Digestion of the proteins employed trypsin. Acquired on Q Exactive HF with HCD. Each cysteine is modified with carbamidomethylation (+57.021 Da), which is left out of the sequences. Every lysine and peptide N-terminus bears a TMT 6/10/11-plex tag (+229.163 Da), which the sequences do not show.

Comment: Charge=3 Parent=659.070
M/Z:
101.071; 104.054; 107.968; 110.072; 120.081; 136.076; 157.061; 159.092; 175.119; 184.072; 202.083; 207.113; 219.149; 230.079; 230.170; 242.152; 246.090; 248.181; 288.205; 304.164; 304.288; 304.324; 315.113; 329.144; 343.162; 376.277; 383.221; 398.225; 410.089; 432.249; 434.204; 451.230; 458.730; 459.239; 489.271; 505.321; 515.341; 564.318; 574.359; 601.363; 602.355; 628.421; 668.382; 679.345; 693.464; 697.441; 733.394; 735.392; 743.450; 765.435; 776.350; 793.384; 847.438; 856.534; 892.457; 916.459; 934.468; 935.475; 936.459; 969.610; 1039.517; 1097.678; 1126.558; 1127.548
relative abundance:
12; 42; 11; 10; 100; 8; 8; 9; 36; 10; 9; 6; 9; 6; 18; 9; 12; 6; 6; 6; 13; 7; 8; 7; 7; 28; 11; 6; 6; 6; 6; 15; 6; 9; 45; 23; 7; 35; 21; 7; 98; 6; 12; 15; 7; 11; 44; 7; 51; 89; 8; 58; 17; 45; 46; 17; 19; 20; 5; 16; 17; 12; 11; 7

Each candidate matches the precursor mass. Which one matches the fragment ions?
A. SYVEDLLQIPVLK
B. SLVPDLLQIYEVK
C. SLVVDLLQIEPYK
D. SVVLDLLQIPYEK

(D)
Looking at matched b and y ions, we get 1 for A, 1 for B, 8 for C and 11 for D.

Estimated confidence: 0.99
What each peak is: 376.277: y1, 505.321: y2, 668.382: y3, 765.435: y4, 383.221: y4^2, 515.341: b3, 628.421: b4, 743.450: b5, 856.534: b6, 969.610: b7, 1097.678: b8, 101.071: immonium Q, 136.076: immonium Y, 230.170: cleaved tag